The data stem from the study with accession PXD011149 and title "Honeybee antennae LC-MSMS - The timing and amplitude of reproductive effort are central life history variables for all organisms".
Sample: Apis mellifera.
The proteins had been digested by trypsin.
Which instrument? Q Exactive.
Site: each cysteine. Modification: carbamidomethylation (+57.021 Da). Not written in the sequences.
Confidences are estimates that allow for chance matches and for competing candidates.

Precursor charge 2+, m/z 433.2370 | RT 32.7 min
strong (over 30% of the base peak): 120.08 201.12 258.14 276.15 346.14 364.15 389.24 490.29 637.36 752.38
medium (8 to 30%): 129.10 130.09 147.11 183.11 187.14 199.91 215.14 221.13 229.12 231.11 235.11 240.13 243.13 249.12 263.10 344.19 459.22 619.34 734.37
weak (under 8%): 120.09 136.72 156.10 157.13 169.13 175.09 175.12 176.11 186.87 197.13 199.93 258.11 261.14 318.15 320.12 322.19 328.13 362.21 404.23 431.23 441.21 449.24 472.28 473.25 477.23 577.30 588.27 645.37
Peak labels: y1 at 147.11 | y2 at 276.15 | y3 at 389.24 | y4 at 490.29 | y5 at 637.36 | y6 at 752.38 | b2 at 229.12 | b4 at 477.23 | y1-H2O at 129.10 | y1-NH3 at 130.09 | y2-H2O at 258.14 | y4-H2O at 472.28 | y5-H2O at 619.34 | y6-H2O at 734.37 | b4-H2O at 459.22 | a2 at 201.12 | a4 at 449.24 | int TL-CO at 187.14 | int TL-H2O at 197.13 | int TL at 215.14 | int FT-CO at 221.13 | int FT-H2O at 231.11 | int DF-CO at 235.11 | int LE at 243.13 | int FT at 249.12 | int DF at 263.10 | int FTL-H2O at 344.19 | int DFT-H2O at 346.14 | int FTL at 362.21 | int DFT at 364.15 | immonium F at 120.08
What it could be: {"IDFTLEK": "high"}
Formula: C40H64N8O13 | Precursor mass error: +0.2 ppm | Intensity explained: 87% | Bonds covered: 6 of 6 | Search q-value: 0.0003 | Protein's organism: Apis mellifera | Observed mass: 864.459 Da